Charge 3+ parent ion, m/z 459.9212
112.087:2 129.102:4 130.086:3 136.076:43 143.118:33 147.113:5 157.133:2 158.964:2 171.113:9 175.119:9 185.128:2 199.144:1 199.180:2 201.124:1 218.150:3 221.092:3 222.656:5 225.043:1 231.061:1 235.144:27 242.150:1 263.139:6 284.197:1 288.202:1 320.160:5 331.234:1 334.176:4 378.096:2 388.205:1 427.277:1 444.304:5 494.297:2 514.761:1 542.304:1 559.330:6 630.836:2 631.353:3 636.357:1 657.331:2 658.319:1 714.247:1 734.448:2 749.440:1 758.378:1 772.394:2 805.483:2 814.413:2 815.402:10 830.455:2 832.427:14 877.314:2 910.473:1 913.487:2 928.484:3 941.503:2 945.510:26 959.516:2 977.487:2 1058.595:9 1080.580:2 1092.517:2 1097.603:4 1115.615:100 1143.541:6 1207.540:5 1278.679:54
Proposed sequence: VYGLLGTDDLRR [secure]
Modifications: none
Formula: C60H100N18O19
Precursor error: +0.4 ppm
From protein: ABC-type dipeptide/oligopeptide/nickel transport system, permease component (NCAV_1566, A0A2K5ASX2)
Location: 233-244
Protein's organism: Candidatus Nitrosocaldus
Residues whose order the peaks leave open: T7-D8, L10-R11
What each peak is:
* 175.119 = y1 +R
* 444.304 = y3 +LR
* 222.656 = y3^2
* 559.330 = y4 +D
* 388.205 = y6^2 +TD
* 832.427 = y7 +G
* 945.510 = y8 +L
* 1058.595 = y9 +L
* 1115.615 = y10 +G
* 1278.679 = y11 +Y
* 263.139 = b2 +VY
* 320.160 = b3 +G
* 427.277 = y3-NH3
* 542.304 = y4-NH3
* 657.331 = y5-NH3
* 758.378 = y6-NH3
* 814.413 = y7-H2O
* 815.402 = y7-NH3
* 928.484 = y8-NH3
* 1097.603 = y10-H2O
* 630.836 = y11-H2O^2
* 235.144 = a2
* 143.118 = int GL-CO
* 171.113 = int GL
* 221.092 = int YG
* 231.061 = int DD
* 284.197 = int GLL
* 334.176 = int YGL
* 112.087 = immonium R-NH3
* 136.076 = immonium Y

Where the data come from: Sample species: Candidatus Nitrosocaldus cavascurensis. The sample: material: cell membrane fraction; medium: freshwater medium with 1 mM ammonium chloride and 1 mM pyruvate; setting: bioreactor batch culture at 68 °C, pH 7.0; extract: n-dodecyl-beta-D-maltoside solubilized membrane proteins, blue-native PAGE gel bands. The protein sample was treated with trypsin for digestion. The instrument was Q Exactive HF. Processing: isotope clusters collapsed and converted to charge 1; other peaks left as measured.